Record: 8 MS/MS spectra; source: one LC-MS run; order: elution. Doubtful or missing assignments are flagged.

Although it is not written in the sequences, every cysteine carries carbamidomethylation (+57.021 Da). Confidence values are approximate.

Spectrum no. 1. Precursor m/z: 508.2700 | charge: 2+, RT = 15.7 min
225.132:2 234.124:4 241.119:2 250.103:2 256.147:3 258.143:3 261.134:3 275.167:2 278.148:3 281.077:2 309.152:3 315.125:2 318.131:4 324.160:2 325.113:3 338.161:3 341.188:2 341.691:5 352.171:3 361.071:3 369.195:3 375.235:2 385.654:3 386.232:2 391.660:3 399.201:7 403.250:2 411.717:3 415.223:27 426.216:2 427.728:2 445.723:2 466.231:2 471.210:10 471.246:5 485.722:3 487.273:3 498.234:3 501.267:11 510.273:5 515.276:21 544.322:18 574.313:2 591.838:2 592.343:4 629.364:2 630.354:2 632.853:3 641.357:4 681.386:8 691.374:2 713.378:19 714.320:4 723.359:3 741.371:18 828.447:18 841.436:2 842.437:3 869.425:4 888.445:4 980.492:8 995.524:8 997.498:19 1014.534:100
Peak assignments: 275.17 is y2, 501.27 is y4, 515.28 is b4, 258.14 is b4^2, 741.37 is b6, 869.43 is b7, 841.44 is y7-18, 723.36 is b6-18, 426.22 is b7-18^2, 386.23 is a3, 713.38 is a6
Matches: {"RWATPEQK": 0.80, "something else": 0.20}

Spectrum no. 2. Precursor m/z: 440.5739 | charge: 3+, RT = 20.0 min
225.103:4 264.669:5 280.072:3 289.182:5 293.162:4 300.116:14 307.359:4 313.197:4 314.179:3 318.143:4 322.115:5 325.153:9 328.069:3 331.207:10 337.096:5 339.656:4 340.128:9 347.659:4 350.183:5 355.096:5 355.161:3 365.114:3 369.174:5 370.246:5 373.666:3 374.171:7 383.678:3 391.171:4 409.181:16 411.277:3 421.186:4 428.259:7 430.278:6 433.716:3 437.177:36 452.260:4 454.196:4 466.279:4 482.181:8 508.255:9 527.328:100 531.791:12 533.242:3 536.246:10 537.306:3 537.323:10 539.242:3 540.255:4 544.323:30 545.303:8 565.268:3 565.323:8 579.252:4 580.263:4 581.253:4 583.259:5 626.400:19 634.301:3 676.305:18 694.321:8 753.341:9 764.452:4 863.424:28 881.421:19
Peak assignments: 331.21 is y3, 430.28 is y4, 527.33 is y5, 626.40 is y6, 531.79 is y10^2, 694.32 is b6, 347.66 is b6^2, 313.20 is y3-18, 314.18 is y3-17, 539.24 is b5-18, 676.31 is b6-18, 322.12 is SDH-18 internal, 340.13 is SDH internal, 437.18 is PSDH internal, 536.25 is PSDHV internal
Matches: {"EKPSDHVPVVGR": 0.90}
Modified residues: none
Precursor mass error: +0.4 ppm

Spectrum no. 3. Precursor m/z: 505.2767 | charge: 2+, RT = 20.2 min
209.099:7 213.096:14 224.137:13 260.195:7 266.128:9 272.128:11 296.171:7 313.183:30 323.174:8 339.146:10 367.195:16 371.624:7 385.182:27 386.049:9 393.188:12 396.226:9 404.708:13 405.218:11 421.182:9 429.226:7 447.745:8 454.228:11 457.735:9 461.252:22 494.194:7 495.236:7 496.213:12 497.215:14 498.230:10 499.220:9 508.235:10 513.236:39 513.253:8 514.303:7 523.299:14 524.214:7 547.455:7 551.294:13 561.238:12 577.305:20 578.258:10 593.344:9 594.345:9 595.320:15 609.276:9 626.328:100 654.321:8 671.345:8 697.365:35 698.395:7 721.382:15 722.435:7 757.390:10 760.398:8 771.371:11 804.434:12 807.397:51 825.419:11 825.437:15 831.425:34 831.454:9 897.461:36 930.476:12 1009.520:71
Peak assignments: 213.10 is y2, 385.18 is y4, 513.24 is y5, 626.33 is y6, 697.37 is y7, 825.42 is y8, 313.18 is b3, 495.24 is y5-18, 496.21 is y5-17, 807.40 is y8-18, 404.71 is y8-17^2, 367.20 is b4-17
Matches: {"LAQALQTAHG": 0.99}
Modified residues: none
Precursor mass error: +3.6 ppm

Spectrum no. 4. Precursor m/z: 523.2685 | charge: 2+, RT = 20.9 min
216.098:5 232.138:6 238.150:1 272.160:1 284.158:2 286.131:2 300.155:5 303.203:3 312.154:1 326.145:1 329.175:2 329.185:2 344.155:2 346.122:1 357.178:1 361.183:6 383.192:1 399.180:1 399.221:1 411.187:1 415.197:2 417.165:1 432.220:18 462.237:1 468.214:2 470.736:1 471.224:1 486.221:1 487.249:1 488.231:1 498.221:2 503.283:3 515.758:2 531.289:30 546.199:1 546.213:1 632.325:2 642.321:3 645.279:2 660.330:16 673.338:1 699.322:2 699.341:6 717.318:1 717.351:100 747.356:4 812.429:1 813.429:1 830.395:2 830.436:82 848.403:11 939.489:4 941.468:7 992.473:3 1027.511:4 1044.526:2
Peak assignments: 232.14 is y2, 361.18 is y3, 432.22 is y4, 531.29 is y5, 660.33 is y6, 717.35 is y7, 830.44 is y8, 216.10 is b2, 329.19 is b3, 344.16 is y3-17, 415.20 is y4-17, 642.32 is y6-18, 699.34 is y7-18, 812.43 is y8-18, 941.47 is y9-17, 312.15 is b3-17, 498.22 is b5-17, 300.16 is LGE internal, 357.18 is GEVA internal, 399.22 is LGEV internal, 813.43 is y8-18 M+1
Matches: {"SQLGEVAEGR": 0.99}
Modified residues: none
Precursor mass error: +2.4 ppm

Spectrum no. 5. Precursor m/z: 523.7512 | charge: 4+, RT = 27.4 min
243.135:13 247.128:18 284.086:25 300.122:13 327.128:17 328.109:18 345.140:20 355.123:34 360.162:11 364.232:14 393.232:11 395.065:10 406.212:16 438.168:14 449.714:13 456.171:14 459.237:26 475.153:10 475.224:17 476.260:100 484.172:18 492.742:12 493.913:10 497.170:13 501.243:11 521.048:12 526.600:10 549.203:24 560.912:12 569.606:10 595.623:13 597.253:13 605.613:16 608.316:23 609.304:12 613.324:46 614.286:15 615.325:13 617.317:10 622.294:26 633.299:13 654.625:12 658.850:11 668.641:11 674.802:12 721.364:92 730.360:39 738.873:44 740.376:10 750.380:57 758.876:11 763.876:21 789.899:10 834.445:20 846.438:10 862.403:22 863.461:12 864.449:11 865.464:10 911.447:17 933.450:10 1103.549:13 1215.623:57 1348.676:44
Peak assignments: 476.26 is y4, 613.32 is y5, 750.38 is y6, 863.46 is y7, 617.32 is y10^2, 1348.68 is y11, 738.87 is y12^2, 526.60 is y13^3, 459.24 is y4-17, 846.44 is y7-17, 1215.62 is y10-18, 608.32 is y10-18^2, 730.36 is y12-17^2, 327.13 is TQD-18 internal, 345.14 is TQD internal, 364.23 is LLH internal
Matches: {"AAEGDATQDQELLHHPGFR": 0.90}
Modified residues: none
Precursor mass error: -0.6 ppm

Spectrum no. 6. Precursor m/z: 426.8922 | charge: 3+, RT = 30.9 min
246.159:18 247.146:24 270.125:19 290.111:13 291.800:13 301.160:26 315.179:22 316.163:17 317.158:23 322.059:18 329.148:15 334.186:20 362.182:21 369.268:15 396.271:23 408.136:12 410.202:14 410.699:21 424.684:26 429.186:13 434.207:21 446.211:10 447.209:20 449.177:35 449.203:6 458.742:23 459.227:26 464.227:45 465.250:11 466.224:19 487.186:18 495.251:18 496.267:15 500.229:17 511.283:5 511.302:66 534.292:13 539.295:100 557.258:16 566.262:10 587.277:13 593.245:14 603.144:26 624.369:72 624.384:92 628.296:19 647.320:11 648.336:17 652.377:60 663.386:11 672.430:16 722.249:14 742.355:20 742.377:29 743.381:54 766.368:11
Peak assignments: 246.16 is y2, 464.23 is y4, 539.30 is b5, 652.38 is b6, 315.18 is y3-18, 316.16 is y3-17, 446.21 is y4-18, 447.21 is y4-17, 362.18 is y6-17^2, 301.16 is a3, 511.30 is a5, 624.38 is a6
Matches: {"DGRPLLYMSAR": 0.90}
Modified residues: none
Precursor mass error: -0.2 ppm

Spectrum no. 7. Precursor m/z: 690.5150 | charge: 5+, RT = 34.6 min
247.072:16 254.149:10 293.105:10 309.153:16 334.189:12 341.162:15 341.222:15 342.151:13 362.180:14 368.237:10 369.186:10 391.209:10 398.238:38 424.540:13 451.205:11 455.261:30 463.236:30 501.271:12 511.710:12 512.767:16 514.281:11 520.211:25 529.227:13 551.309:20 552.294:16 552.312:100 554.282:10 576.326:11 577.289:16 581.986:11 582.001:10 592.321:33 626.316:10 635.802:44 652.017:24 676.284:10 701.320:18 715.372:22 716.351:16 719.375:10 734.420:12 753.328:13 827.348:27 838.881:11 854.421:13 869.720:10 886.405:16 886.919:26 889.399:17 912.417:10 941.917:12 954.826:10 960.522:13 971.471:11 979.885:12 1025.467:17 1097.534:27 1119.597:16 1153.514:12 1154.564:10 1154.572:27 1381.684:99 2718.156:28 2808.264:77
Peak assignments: 341.22 is y3, 398.24 is y4, 455.26 is y5, 552.31 is y6, 715.37 is y7, 886.41 is y16^2, 463.24 is b8^2, 512.77 is b9^2, 635.80 is b11^2, 701.32 is b12^2, 941.92 is y17-18^2, 309.15 is PGGP internal, 334.19 is PHV internal, 391.21 is AYR internal, 554.28 is YRPH internal
Matches: {"TAQAYRPHVMDMFEPQDHPHDTEYPGGPPK": 0.90}
Modified residues: none
Precursor mass error: -0.4 ppm

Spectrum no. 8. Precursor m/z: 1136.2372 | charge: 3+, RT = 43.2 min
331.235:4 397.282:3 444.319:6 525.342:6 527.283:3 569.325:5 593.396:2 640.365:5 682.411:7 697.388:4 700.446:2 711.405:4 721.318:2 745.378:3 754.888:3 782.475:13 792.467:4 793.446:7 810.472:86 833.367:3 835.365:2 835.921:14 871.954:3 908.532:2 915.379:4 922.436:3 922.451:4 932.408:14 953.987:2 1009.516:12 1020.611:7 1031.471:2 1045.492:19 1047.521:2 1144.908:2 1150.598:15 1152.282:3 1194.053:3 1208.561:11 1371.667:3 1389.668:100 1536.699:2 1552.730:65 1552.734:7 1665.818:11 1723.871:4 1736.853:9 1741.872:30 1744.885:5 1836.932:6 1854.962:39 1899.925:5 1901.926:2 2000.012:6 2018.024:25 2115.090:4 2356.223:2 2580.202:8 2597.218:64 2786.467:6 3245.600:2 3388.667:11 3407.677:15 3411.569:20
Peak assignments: 331.24 is y3, 444.32 is y4, 922.45 is y8, 1389.67 is y12, 1552.73 is y13, 1665.82 is y14, 1736.85 is y15, 1899.93 is y16, 1194.05 is y21^2, 2597.22 is y23, 397.28 is b4, 525.34 is b5, 640.37 is b6, 697.39 is b7, 810.47 is b8, 1020.61 is b10, 1741.87 is b17, 1854.96 is b18, 2018.02 is b19, 2115.09 is b20, 1371.67 is y12-18, 2580.20 is y23-17, 792.47 is b8-18, 793.45 is b8-17, 1723.87 is b17-18, 2000.01 is b19-18, 782.48 is a8
Matches: {"VALLQDGIPLNDSGNYAIYPNQQM[Oxidation]DSELIAK": 0.99}
Modified residues: oxidation on M24
Precursor mass error: +4.0 ppm

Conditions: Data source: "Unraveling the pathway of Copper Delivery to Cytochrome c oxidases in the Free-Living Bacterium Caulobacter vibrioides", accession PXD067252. The sample was taken from Caulobacter vibrioides NA1000. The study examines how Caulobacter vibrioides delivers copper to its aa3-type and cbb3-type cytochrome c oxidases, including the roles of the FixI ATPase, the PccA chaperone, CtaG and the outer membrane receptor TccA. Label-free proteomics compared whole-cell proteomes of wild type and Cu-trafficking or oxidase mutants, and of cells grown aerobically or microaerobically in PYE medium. Sample conditions: strain: NA1000; material: whole cells. The protease used was trypsin. Recorded on timsTOF Pro.